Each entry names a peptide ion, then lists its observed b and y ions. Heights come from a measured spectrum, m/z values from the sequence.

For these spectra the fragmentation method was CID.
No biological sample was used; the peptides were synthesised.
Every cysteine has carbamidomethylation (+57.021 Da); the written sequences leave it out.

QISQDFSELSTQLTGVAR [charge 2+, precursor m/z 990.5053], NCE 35
```text
• 329.18: 1 "b(3)"
• 345.22: 4 "y(3)"
• 402.25: 26 "y(4)"
• 457.24: 4 "b(4)"
• 466.76: 4 "y(9)^2"
• 503.29: 35 "y(5)"
• 572.27: 9 "b(5)"
• 587.82: 3 "y(11)^2"
• 616.38: 36 "y(6)"
• 631.34: 4 "y(12)^2"
• 704.88: 6 "y(13)^2"
• 719.34: 8 "b(6)"
• 744.44: 47 "y(7)"
• 762.39: 9 "y(14)^2"
• 806.37: 8 "b(7)"
• 826.42: 13 "y(15)^2"
• 845.48: 53 "y(8)"
• 869.93: 14 "y(16)^2"
• 926.48: 30 "y(17)^2"
• 932.52: 100 "y(9)"
• 935.41: 13 "b(8)"
• 1045.60: 49 "y(10)"
• 1048.49: 17 "b(9)"
• 1135.53: 9 "b(10)"
• 1174.64: 32 "y(11)"
• 1236.57: 6 "b(11)"
• 1261.67: 52 "y(12)"
• 1364.63: 13 "b(12)"
• 1408.74: 25 "y(13)"
• 1477.72: 14 "b(13)"
• 1523.77: 17 "y(14)"
• 1578.76: 6 "b(14)"
• 1635.79: 3 "b(15)"
• 1651.83: 6 "y(15)"
• 1734.85: 12 "b(16)"
• 1738.86: 10 "y(16)"
• 1805.89: 8 "b(17)"
```

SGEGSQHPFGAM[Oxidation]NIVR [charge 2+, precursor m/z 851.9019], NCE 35
```text
• 274.19: 1 "y(2)"
• 418.16: 2 "b(5)"
• 501.31: 2 "y(4)"
• 510.77: 2 "y(9)^2"
• 528.23: 4 "b(11)^2"
• 546.22: 2 "b(6)"
• 579.30: 4 "y(10)^2"
• 643.33: 1 "y(11)^2"
• 648.35: 4 "y(5)"
• 658.77: 2 "b(13)^2"
• 683.27: 52 "b(7)"
• 686.84: 3 "y(12)^2"
• 715.31: 17 "b(14)^2"
• 719.39: 2 "y(6)"
• 764.85: 2 "b(15)^2"
• 776.41: 11 "y(7)"
• 780.33: 5 "b(8)"
• 808.39: 2 "y(15)^2"
• 923.48: 5 "y(8)"
• 927.40: 8 "b(9)"
• 984.42: 2 "b(10)"
• 1020.53: 100 "y(9)"
• 1055.45: 4 "b(11)"
• 1157.59: 18 "y(10)"
• 1202.49: 2 "b(12)"
• 1285.65: 1 "y(11)"
• 1429.70: 3 "y(13)"
• 1528.68: 6 "b(15)"
```

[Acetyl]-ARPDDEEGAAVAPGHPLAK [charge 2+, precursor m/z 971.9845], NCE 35
```text
• 331.23: 3 "y(3)"
• 367.21: 1 "b(3)"
• 428.29: 34 "y(4)"
• 482.24: 27 "b(4)"
• 492.21: 1 "b(9)^2"
• 527.73: 1 "b(10)^2"
• 565.35: 4 "y(5)"
• 577.26: 1 "b(11)^2"
• 597.26: 41 "b(5)"
• 609.34: 2 "y(13)^2"
• 612.78: 4 "b(12)^2"
• 622.37: 2 "y(6)"
• 661.30: 2 "b(13)^2"
• 719.42: 54 "y(7)"
• 726.31: 12 "b(6)"
• 758.34: 24 "b(15)^2"
• 790.46: 24 "y(8)"
• 806.87: 11 "b(16)^2"
• 837.41: 2 "y(17)^2"
• 855.35: 18 "b(7)"
• 863.41: 41 "b(17)^2"
• 889.53: 21 "y(9)"
• 898.93: 52 "b(18)^2"
• 912.37: 4 "b(8)"
• 915.46: 5 "y(18)^2"
• 960.56: 4 "y(10)"
• 983.41: 4 "b(9)"
• 1054.44: 13 "b(10)"
• 1088.62: 12 "y(12)"
• 1153.51: 42 "b(11)"
• 1217.66: 6 "y(13)"
• 1224.55: 100 "b(12)"
• 1321.60: 1 "b(13)"
• 1346.71: 22 "y(14)"
• 1378.62: 13 "b(14)"
• 1461.73: 12 "y(15)"
• 1515.68: 53 "b(15)"
• 1673.81: 4 "y(17)"
```

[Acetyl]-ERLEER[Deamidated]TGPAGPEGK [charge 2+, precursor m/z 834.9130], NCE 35
```text
• 487.25: 1 "y(5)"
• 570.29: 2 "b(4)"
• 614.79: 1 "y(12)^2"
• 699.33: 2 "b(5)"
• 712.36: 3 "y(8)"
• 733.35: 1 "b(13)^2"
• 749.39: 3 "y(14)^2"
• 813.41: 100 "y(9)"
• 1182.57: 1 "b(10)"
```